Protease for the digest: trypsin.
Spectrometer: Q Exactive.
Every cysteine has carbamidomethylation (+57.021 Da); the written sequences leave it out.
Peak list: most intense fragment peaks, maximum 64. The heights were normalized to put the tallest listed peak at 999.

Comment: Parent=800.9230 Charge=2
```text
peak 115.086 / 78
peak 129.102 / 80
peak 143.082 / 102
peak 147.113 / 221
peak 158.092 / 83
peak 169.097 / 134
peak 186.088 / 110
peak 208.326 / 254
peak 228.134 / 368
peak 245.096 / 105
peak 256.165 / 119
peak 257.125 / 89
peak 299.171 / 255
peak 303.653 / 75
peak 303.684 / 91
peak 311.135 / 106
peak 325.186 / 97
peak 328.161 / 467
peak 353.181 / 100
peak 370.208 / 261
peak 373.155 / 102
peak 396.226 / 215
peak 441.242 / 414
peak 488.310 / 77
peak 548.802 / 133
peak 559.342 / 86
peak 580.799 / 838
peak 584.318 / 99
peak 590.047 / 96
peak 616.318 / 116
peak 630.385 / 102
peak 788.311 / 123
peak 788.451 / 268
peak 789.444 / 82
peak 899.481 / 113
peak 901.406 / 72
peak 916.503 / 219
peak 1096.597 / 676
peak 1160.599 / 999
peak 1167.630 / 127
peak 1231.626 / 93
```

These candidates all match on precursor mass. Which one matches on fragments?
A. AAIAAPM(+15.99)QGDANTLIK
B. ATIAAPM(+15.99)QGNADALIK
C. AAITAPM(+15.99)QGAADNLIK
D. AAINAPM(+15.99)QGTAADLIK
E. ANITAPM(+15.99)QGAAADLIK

D.

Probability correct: 0.99
Peaks accounted for:
y1 147.113
y4 488.310
y5 559.342
y6 630.385
y8 788.451
y9 916.503
y11 1160.599
y11++ 580.799
y12 1231.626
y12++ 616.318
b2 143.082
b3 256.165
b4 370.208
b5 441.242
y1-H2O 129.102
y9-NH3 899.481
y11-CH4SO 1096.597
y11-CH4SO++ 548.802
y12-CH4SO 1167.630
y12-CH4SO++ 584.318
b4-NH3 353.181
a2 115.086
int NA-CO 158.092
int AP 169.097
int NA 186.088
int IN 228.134
int PM(+15.99) 245.096
int AIN 299.171
int PM(+15.99)Q 373.155
int INAP 396.226